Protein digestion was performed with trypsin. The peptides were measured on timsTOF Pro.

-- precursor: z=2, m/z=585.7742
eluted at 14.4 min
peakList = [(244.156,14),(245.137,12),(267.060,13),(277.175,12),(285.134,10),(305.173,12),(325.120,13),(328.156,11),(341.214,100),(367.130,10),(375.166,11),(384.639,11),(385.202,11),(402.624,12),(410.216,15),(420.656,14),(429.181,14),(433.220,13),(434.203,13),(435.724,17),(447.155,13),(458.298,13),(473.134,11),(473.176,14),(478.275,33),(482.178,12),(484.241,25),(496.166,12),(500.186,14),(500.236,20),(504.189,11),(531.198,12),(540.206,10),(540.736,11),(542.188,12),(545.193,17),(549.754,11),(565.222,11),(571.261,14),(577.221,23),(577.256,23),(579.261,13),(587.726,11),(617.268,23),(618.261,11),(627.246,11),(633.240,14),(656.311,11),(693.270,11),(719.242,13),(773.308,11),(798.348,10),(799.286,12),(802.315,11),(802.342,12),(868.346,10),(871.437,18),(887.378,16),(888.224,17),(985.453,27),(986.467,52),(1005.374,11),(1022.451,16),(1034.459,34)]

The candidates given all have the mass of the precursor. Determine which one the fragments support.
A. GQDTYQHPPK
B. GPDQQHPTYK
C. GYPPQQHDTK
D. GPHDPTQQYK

Choice A, GQDTYQHPPK. Count of matched b and y ions: 5 for A, 0 for B, 0 for C and 0 for D.

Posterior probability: 98%
What each peak is:
m/z 341.214: y(3)
m/z 478.275: y(4)
m/z 385.202: y(6)++
m/z 435.724: y(7)++
m/z 985.453: y(8)
m/z 565.222: b(5)
m/z 693.270: b(6)
m/z 577.256: p-NH3++